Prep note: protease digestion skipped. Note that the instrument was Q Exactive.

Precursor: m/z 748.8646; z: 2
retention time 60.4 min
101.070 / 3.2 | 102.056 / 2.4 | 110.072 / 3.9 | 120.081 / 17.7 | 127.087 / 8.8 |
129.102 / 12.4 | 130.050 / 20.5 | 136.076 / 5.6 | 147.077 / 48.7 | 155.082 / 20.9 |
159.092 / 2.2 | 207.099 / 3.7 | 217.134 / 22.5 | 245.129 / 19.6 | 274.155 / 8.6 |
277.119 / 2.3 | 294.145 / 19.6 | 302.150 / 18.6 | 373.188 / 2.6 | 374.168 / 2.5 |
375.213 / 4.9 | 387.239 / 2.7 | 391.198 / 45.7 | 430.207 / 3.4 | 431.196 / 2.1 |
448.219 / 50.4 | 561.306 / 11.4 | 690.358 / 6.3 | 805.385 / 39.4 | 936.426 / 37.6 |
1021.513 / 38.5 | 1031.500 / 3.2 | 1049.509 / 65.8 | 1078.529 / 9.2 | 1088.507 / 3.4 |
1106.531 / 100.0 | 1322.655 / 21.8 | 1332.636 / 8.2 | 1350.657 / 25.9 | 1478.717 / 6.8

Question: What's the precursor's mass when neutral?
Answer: With 1.00728 as the proton mass, (m/z − 1.00728) × 2 = 1495.715 Da.

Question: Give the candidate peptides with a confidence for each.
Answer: AFRVSEDMLGPFQ, probability 0.98

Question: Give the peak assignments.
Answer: imm Q = 101.07 | imm E = 102.06 | imm F = 120.08 | int GP-CO = 127.09 | y(1)-NH3 = 130.05 | y(1) = 147.08 | int GP = 155.08 | int PF-CO = 217.13 | int PF = 245.13 | y(2)-NH3 = 277.12 | y(2) = 294.15 | int GPF = 302.15 | y(3)-H2O = 373.19 | y(3)-NH3 = 374.17 | b(3) = 375.21 | y(3) = 391.20 | y(4)-H2O = 430.21 | y(4)-NH3 = 431.20 | y(4) = 448.22 | b(6) = 690.36 | b(7) = 805.39 | b(8) = 936.43 | a(9) = 1021.51 | b(9)-H2O = 1031.50 | b(9) = 1049.51 | a(10) = 1078.53 | b(10) = 1106.53 | a(12) = 1322.66 | b(12)-H2O = 1332.64 | b(12) = 1350.66

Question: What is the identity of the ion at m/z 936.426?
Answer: m/z 936.426 = b(8); the first 8 residues (AFRVSEDM), charge 1+.

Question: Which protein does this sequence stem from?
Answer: Mucin-2 (Muc5ac, E9QAQ8), residues 3443 to 3455; it is shared, with other genes numbering 1.